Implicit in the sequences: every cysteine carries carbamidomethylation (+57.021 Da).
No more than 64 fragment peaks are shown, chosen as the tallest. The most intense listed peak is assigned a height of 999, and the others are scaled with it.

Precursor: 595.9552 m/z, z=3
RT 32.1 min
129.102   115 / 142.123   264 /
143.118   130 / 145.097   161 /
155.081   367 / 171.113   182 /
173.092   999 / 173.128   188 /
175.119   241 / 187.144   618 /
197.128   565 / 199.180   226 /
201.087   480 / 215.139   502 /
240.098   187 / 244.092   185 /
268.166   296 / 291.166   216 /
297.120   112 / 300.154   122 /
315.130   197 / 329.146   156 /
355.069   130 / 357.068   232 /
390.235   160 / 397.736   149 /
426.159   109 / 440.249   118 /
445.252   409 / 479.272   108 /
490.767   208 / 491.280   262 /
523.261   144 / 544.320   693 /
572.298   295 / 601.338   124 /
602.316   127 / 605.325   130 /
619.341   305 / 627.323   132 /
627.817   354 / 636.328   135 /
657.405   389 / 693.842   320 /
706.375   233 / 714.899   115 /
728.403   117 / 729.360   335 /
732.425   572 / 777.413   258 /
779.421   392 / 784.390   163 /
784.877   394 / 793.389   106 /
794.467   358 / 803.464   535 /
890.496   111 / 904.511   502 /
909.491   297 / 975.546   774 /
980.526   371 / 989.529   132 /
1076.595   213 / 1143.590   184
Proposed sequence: AEQADQYADHIVAQAR
Chance of being right: 0.99
Chemical formula: C75H116N24O27 | Calculated mass: 1784.8442 Da | Intensity explained: 44% | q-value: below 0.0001 | Protein's organism: Frankia alni | Order not shown by the fragments: A1-E2, A13-A15
Peak assignments: y_1 = 175.119, y_4 = 445.252, y_5 = 544.320, y_6 = 657.405, y_7 = 794.467, y_7^2 = 397.736, y_8 = 909.491, y_9 = 980.526, y_9^2 = 490.767, y_10 = 1143.590, y_10^2 = 572.298, y_11^2 = 636.328, y_12^2 = 693.842, y_13^2 = 729.360, y_14^2 = 793.389, b_2 = 201.087, b_3 = 329.146, y_11-H2O^2 = 627.323, y_11-NH3^2 = 627.817, y_14-H2O^2 = 784.390, y_14-NH3^2 = 784.877, a_2 = 173.092, int(VA-CO) = 143.118, int(VA) = 171.113, int(DQ) = 244.092, int(QAD) = 315.130

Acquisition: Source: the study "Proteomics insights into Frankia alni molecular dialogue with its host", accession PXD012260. organism=Frankia alni ACN14a. Sample details: strain: ACN14a. Enzymatic digestion was performed using trypsin. Which instrument? Q Exactive.